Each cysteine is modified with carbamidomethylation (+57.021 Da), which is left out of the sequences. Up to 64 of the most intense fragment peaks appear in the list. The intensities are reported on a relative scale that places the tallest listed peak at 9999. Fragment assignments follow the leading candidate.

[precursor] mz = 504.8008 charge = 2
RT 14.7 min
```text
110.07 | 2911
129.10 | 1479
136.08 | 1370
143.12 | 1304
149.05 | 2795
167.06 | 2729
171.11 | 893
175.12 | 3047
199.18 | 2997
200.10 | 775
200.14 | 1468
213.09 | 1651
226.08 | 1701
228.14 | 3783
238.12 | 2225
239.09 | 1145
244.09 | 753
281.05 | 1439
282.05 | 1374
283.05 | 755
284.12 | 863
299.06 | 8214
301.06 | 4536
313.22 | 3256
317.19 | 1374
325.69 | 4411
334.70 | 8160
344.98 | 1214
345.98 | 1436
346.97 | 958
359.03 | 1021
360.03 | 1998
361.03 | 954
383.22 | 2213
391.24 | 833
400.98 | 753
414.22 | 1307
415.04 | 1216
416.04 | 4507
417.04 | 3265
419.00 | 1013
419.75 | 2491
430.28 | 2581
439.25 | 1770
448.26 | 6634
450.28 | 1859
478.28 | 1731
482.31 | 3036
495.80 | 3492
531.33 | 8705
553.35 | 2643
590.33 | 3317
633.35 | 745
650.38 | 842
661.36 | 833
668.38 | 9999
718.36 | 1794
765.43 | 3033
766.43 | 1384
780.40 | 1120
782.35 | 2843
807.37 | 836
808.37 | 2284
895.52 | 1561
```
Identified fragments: 175.12 -> y1 +R, 317.19 -> y3 +AA, 430.28 -> y4 +I, 531.33 -> y5 +T, 668.38 -> y6 +H, 334.70 -> y6++, 391.24 -> y7++ +I, 419.75 -> y8++ +G, 895.52 -> y9 +G, 448.26 -> y9++, 171.11 -> b2 +LG, 228.14 -> b3 +G, 478.28 -> b5 +IH, 650.38 -> y6-H2O, 325.69 -> y6-H2O++, 439.25 -> y9-H2O++, 143.12 -> a2, 200.14 -> a3, 450.28 -> a5, 495.80 -> parent-H2O++, 110.07 -> H immonium
Match: LGGIHTIAAR [99%]
Mods: none | Formula: C44H77N15O12 | Monoisotopic mass: 1007.5876 Da | Mass error: -0.6 ppm | Matched intensity: 45% | Bond coverage: 8 of 9 | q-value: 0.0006 | Protein match: Uncharacterized protein C10orf120 (C10orf120, Q5SQS8) | Residues: 86-95 | Observed mass: 1007.587 Da | Stretches of unproven order: none

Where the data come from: The sample was taken from Homo sapiens. The digest was prepared with trypsin. Measurements were performed with Orbitrap Fusion Lumos as the instrument.